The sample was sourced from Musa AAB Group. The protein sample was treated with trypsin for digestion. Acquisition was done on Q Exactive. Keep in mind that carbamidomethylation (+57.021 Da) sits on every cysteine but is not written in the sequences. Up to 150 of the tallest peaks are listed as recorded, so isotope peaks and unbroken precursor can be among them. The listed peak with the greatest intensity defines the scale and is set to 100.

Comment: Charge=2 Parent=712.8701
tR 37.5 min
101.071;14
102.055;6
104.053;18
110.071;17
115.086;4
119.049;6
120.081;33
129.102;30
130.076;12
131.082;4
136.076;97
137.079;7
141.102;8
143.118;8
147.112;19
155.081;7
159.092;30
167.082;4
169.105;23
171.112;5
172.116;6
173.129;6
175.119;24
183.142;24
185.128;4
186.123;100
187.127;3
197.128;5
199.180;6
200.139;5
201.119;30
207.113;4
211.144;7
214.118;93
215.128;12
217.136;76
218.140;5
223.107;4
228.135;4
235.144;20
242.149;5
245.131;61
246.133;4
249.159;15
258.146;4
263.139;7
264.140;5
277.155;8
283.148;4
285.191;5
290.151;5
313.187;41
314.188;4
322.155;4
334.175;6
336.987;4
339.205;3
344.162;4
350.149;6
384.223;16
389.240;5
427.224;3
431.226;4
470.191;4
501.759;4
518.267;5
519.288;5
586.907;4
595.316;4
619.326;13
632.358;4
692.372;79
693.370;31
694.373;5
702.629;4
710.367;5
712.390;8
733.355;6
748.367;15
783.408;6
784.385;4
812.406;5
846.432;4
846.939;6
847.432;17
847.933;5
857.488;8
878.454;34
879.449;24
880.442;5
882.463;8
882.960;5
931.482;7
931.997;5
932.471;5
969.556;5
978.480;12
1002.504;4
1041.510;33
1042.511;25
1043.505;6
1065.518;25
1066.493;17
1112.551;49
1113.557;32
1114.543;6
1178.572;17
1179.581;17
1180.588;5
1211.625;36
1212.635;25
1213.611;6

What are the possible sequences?
NVVAYWPSVSFR
Estimated confidence: 99%
Not ruled out: none

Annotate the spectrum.
120.08: imm F
136.08: imm Y
137.08: imm Y iso1
143.12: internal VA-CO
159.09: imm W
171.11: internal VA
175.12: y1
186.12: a2
187.13: a2 iso1
214.12: b2
285.19: a3
313.19: b3
314.19: b3 iso1
322.16: internal YW-CO
334.18: internal VAY
350.15: internal YW
384.22: b4
595.32: y5
692.37: y6
693.37: y6 iso1
694.37: y6 iso2
812.41: b7-H2O
878.45: y7
1041.51: y8
1042.51: y8 iso1
1112.55: y9
1113.56: y9 iso1
1211.63: y10
1212.64: y10 iso1